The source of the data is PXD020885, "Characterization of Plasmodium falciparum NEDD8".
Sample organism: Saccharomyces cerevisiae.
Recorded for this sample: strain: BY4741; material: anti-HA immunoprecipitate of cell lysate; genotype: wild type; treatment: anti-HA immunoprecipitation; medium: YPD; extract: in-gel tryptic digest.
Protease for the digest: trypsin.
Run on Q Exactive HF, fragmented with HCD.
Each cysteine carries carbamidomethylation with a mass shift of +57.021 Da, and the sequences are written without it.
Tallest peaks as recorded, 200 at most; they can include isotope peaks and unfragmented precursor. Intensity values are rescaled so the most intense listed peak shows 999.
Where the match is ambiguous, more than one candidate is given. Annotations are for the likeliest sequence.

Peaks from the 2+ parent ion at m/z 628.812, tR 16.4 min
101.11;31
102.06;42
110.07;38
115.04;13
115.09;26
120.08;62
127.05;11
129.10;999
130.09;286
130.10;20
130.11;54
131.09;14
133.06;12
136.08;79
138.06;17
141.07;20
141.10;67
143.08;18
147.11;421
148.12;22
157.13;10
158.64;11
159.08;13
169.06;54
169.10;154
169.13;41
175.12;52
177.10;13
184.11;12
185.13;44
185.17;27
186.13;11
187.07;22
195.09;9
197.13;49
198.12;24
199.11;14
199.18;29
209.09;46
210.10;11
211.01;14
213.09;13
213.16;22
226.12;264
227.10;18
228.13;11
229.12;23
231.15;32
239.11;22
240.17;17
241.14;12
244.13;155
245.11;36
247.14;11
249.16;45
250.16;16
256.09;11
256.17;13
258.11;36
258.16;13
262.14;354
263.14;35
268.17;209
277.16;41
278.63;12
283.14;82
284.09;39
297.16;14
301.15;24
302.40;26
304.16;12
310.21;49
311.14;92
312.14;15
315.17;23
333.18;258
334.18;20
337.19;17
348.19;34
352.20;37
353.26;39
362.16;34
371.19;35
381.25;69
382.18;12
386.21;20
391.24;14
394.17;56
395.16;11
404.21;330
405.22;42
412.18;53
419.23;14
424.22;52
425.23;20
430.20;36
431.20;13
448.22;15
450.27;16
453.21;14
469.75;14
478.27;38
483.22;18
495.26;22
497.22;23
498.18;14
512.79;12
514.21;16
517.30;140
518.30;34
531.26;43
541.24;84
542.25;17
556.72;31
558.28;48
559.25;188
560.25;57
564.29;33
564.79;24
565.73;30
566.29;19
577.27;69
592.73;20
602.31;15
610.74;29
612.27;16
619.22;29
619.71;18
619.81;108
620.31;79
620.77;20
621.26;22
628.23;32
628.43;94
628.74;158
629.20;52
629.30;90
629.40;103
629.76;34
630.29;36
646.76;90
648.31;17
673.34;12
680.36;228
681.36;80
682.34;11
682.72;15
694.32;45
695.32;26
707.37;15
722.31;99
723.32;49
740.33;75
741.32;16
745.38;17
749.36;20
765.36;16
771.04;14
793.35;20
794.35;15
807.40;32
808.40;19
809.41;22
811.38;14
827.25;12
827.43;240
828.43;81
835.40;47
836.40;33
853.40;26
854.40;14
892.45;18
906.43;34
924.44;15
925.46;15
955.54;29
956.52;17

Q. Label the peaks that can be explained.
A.
y1 +K 147.11
y2 +D 262.14
y3 +A 333.18
y4 +A 404.21
y5 +I 517.30
y6 +Y 680.36
y7 +F 827.43
y8 2+ +K 478.27
y10 2+ +GD 564.29
b2 +EG 187.07
b5 +DKF 577.27
b6 +Y 740.33
b8 +IA 924.44
y1-H2O 129.10
y1-NH3 130.09
y2-H2O 244.13
y2-NH3 245.11
y3-H2O 315.17
y4-H2O 386.21
y8-NH3 2+ 469.75
b2-H2O 169.06
b3-H2O 284.09
b4-H2O 412.18
b5-H2O 559.25
b6-H2O 722.31
b6-NH3 2+ 362.16
b7-H2O 835.40
b8-H2O 906.43
a1 102.06
a2 159.08
prec-H2O 2+ 619.81
internal-AA-CO 115.09
internal-AA 143.08
internal-IA-CO 157.13
internal-IA 185.13
internal-YI-CO 249.16
internal-IAA 256.17
internal-AAD 258.11
internal-YI 277.16
internal-FY-CO 283.14
internal-GDK 301.15
internal-FY 311.14
internal-YIA 348.19
internal-IAAD 371.19
internal-YIAA 419.23
internal-FYI 424.22
internal-GDKF 448.22
internal-FYIA 495.26
imm(K) 101.11
imm(F) 120.08
imm(Y) 136.08
y1-H2O isotope 130.11
y1-NH3 isotope 131.09
y1 isotope 148.12
y2 isotope 263.14
internal-FY isotope 312.14
y3 isotope 334.18
y4 isotope 405.22
internal-FYI isotope 425.23
y5 isotope 518.30
b5-H2O isotope 560.25
y10 2+ isotope 564.79
prec-H2O 2+ isotope 620.31
y6 isotope 681.36
b6-H2O isotope 723.32
y7 isotope 828.43
b7-H2O isotope 836.40

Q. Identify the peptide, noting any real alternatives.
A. EGDKFYIAADK (prob. 99%)

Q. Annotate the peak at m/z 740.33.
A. m/z 740.33: b6, the first 6 residues (EGDKFY), charge 1+.

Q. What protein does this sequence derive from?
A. H/ACA ribonucleoprotein complex subunit GAR1 (GAR1, P28007), residues 105 to 115.

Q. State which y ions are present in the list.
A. y1, y2, y3, y4, y5, y6, y7, y8 and y10.

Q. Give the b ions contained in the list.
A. b2, b5, b6 and b8.